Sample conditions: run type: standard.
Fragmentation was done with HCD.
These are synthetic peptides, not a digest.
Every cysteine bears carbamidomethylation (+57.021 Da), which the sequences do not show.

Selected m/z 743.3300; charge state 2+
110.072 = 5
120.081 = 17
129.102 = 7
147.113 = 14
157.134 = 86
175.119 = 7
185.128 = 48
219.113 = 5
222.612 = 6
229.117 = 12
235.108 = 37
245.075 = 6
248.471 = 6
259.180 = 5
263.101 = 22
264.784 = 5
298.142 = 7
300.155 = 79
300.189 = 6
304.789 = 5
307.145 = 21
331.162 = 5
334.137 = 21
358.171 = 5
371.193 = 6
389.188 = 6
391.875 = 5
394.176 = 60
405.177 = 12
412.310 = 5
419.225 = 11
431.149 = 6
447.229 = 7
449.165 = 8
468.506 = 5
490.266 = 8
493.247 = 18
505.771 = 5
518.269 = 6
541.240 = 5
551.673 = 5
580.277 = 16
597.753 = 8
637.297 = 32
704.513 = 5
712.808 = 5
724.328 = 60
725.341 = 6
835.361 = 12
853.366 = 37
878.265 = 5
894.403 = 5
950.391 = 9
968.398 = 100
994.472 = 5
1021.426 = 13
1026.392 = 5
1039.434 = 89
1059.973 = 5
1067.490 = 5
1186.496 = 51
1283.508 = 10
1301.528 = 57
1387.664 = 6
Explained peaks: 147.113 = y1, 307.145 = y2, 394.176 = y3, 493.247 = y4, 580.277 = y5, 637.297 = y6, 724.328 = y7, 853.366 = y8, 968.398 = y9, 1039.434 = y10, 1186.496 = y11, 1301.528 = y12, 185.128 = b2, 300.155 = b3, 447.229 = b4, 129.102 = y1-H2O, 835.361 = y8-H2O, 950.391 = y9-H2O, 1021.426 = y10-H2O, 1283.508 = y12-H2O, 157.134 = a2, 219.113 = int. FA, 229.117 = int. LD, 235.108 = int. DF-CO, 245.075 = int. DE, 263.101 = int. DF, 331.162 = int. SGSV, 334.137 = int. DFA, 449.165 = int. DFAD, 120.081 = F immonium
Peptide matches: {"ALDFADESGSVSCK": "near certain, 99%"}
Precursor mass error: +0.1 ppm | Share of listed intensity explained: 83%